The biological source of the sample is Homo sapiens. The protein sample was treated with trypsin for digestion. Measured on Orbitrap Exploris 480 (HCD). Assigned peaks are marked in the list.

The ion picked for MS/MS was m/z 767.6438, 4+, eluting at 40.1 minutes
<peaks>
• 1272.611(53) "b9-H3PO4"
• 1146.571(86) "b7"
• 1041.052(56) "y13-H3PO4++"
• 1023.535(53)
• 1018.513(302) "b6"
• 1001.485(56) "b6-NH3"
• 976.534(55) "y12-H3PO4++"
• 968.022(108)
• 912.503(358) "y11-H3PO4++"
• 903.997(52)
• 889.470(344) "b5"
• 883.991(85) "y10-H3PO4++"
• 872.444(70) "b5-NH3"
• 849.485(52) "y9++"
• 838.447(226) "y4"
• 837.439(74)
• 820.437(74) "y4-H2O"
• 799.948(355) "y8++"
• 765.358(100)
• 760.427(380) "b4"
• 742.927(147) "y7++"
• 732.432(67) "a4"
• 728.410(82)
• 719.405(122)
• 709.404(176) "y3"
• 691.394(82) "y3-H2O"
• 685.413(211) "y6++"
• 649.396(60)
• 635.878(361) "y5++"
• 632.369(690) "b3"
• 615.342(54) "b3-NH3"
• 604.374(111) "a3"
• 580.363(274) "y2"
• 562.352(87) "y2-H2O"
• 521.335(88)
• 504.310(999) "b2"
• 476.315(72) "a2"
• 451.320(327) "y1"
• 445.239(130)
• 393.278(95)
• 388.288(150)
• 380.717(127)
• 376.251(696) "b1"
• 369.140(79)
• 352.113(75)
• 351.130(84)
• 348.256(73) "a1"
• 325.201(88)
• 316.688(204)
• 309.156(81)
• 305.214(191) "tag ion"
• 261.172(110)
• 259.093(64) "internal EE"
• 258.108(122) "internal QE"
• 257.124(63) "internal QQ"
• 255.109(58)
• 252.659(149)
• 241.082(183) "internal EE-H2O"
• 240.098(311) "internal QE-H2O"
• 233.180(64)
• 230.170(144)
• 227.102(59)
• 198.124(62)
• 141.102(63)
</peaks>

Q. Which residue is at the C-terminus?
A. K (lysine).

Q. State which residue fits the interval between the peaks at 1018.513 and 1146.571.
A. The peaks are 128.058 apart, matching glutamine (Q) with residue mass 128.059.

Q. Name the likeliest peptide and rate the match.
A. (tmtpro)-AQQQEEQGS(ph)VNDVK(tmtpro)EEEK(tmtpro)
Confidence in the match: 99%

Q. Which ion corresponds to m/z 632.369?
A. The peak at m/z 632.369 is assigned to b3, which represents the first 3 residues (AQQ), charge 1+.

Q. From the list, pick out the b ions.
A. b1, b2, b3, b4, b5, b6 and b7.

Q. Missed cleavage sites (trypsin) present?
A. The sequence shows 1: after K14.

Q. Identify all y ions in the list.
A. y1, y2, y3, y4, y5, y6, y7, y8 and y9.